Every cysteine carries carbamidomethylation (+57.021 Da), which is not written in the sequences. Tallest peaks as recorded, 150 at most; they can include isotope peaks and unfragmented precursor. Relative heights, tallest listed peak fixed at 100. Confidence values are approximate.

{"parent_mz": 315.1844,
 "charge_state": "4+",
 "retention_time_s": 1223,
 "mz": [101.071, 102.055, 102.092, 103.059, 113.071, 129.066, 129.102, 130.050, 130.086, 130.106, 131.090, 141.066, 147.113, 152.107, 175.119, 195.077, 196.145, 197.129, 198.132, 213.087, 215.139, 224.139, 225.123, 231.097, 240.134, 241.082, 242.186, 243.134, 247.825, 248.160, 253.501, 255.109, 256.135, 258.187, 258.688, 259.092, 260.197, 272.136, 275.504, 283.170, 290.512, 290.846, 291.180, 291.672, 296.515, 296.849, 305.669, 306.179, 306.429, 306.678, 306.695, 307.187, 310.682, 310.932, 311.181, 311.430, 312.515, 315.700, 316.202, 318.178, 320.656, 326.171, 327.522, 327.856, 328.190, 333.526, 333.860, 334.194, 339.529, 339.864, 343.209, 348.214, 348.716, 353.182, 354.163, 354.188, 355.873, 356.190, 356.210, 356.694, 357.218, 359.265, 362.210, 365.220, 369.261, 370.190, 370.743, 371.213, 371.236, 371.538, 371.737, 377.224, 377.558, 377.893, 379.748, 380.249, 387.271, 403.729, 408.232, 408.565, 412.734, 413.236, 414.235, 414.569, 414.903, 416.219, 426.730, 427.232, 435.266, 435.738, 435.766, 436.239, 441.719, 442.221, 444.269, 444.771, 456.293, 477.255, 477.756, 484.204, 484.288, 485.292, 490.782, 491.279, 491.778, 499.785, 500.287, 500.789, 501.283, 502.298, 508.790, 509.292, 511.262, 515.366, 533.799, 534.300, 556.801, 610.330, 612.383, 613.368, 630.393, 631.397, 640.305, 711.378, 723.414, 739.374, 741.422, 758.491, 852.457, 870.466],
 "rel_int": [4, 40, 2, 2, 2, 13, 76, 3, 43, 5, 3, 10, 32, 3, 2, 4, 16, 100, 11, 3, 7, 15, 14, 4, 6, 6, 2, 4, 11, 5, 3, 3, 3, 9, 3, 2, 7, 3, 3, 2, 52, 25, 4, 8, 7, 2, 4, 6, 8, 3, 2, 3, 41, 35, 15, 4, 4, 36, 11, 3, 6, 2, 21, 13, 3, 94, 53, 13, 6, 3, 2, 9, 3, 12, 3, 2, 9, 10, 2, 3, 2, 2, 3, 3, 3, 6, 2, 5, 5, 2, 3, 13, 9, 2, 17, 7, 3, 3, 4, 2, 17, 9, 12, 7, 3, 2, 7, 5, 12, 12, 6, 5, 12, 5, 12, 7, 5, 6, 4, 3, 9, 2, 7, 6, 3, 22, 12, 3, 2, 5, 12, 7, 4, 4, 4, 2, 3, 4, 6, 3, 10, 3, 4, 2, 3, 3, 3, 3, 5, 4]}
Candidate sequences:
#1 QLEEKDRVLK (0.99)
Formula: C54H96N16O18 | Monoisotopic mass: 1256.7089 Da | Mass error: -0.3 ppm | Source protein: MICOS complex subunit MIC19 (CHCHD3, Q9NX63) | Residues the ladder does not order: none
Peak annotations: {"147.113": "y1", "260.197": "y2", "359.265": "y3", "515.366": "y4", "258.187": "y4^2", "630.393": "y5", "758.491": "y6", "379.748": "y6^2", "253.501": "y6^3", "444.269": "y7^2", "296.515": "y7^3", "508.790": "y8^2", "339.529": "y8^3", "377.224": "y9^3", "283.170": "y9^4", "371.213": "b9^3", "129.102": "y1-H2O", "130.086": "y1-NH3", "242.186": "y2-H2O", "612.383": "y5-H2O", "613.368": "y5-NH3", "306.695": "y5-H2O^2", "307.187": "y5-NH3^2", "370.743": "y6-H2O^2", "371.236": "y6-NH3^2", "435.266": "y7-H2O^2", "499.785": "y8-H2O^2", "224.139": "b2-H2O", "225.123": "b2-NH3", "353.182": "b3-H2O", "354.163": "b3-NH3", "441.719": "b7-NH3^2", "101.071": "a1", "310.682": "prec-H2O^4", "310.932": "prec-NH3^4", "369.261": "int RVL", "484.288": "int DRVL", "102.055": "Imm-E", "103.059": "Imm-E+i", "130.106": "y1-H2O+i", "131.090": "y1-NH3+i", "258.688": "y4^2+i", "296.849": "y7^3+i", "311.181": "prec-NH3^4+i", "311.430": "prec-NH3^4+2i", "339.864": "y8^3+i", "354.188": "b3-H2O+i", "371.737": "y6-NH3^2+i", "377.558": "y9^3+i", "377.893": "y9^3+2i", "380.249": "y6^2+i", "435.766": "y7-H2O^2+i", "442.221": "b7-NH3^2+i", "444.771": "y7^2+i", "485.292": "int DRVL+i", "500.287": "y8-H2O^2+i", "500.789": "y8-H2O^2+2i", "509.292": "y8^2+i", "631.397": "y5+i"}

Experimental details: Sample species: Homo sapiens. Digestion protease: trypsin. Note that fragmentation was by HCD.